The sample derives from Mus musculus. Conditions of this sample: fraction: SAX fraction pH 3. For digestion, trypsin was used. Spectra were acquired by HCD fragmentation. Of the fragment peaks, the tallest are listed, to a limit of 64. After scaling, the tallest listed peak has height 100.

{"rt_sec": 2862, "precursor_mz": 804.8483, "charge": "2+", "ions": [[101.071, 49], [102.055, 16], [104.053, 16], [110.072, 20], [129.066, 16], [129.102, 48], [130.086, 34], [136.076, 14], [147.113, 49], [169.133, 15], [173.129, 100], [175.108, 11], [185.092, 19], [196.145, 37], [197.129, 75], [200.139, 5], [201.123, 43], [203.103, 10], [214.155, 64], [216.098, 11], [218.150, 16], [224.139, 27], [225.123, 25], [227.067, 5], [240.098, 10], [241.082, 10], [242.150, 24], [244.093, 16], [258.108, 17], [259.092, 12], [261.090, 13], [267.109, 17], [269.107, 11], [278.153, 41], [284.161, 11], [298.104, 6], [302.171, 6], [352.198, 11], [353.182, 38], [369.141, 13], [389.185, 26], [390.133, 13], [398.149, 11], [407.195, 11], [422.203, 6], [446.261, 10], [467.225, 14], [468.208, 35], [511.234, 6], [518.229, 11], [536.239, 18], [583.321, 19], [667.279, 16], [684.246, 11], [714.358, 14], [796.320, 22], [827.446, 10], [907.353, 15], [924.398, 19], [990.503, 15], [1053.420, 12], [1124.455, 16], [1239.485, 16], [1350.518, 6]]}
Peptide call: QLQDAEQEMEEMK [0.99]
Modified residues: none
Backbone bonds with an ion: 10 of 12
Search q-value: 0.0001
Protein match: Golgb1 protein (Golgb1, B2RWW2)
Position in protein: 1652-1664
Taxon: Mus musculus
Observed mass: 1607.682 Da
What each peak is:
a1: 101.071
imm(E): 102.055
imm(M): 104.053
y1-H2O: 129.102
y1-NH3: 130.086
y1: 147.113
a2: 214.155
int(QD-CO): 216.098
b2-H2O: 224.139
b2-NH3: 225.123
int(EQ-H2O): 240.098
int(EE-H2O): 241.082
b2: 242.150
int(QD): 244.093
int(EQ): 258.108
int(EE): 259.092
int(EM): 261.090
y2: 278.153
b3-H2O: 352.198
b3-NH3: 353.182
y3-H2O: 389.185
int(EME): 390.133
y3: 407.195
b4-H2O: 467.225
b4-NH3: 468.208
y4-H2O: 518.229
y4: 536.239
y5: 667.279
y6: 796.320
y7-NH3: 907.353
y8: 1053.420
y9: 1124.455
y10: 1239.485
y11-NH3: 1350.518